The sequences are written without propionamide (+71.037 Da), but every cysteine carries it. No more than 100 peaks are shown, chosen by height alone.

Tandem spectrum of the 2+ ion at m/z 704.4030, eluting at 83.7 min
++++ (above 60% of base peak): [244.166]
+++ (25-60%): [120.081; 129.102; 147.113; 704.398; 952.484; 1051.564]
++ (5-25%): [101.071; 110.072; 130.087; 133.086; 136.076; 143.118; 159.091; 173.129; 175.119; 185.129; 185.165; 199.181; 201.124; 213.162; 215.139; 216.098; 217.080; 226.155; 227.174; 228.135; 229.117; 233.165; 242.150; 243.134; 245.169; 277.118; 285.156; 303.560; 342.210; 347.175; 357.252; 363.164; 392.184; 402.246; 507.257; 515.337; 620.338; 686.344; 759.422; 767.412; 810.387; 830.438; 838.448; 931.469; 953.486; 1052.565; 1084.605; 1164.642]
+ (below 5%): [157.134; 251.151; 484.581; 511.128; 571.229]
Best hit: [Formyl]-LLDHLFANVIPK
Confidence: low
Neutral mass: 1406.791 Da
Identified fragments:
  244.166 y2
  120.081 immonium F
  1051.564 b9
  952.484 b8
  147.113 y1
  129.102 y1-H2O
  507.257 b4
  226.155 y2-H2O
  110.072 immonium H
  620.338 b5
  1164.642 b10
  767.412 b6
  1052.565 b9+i
  201.124 int(LD-CO)
  838.448 b7
  130.087 y1-NH3
  229.117 int(LD)
  185.165 int(VI-CO)
  285.156 int(ANV)
  953.486 b8+i
  357.252 y3
  213.162 int(VI)
  227.174 a2
  245.169 y2+i
  251.151 int(HL)

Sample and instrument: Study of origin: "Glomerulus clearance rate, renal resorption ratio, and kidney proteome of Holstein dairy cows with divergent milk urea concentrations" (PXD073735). Origin (species): Bos taurus. Sample details: strain: German Holstein; material: kidney cortex and medulla; medium: total mixed ration, 15% crude protein. Digestion protease: trypsin. Acquisition was done on Q Exactive HF.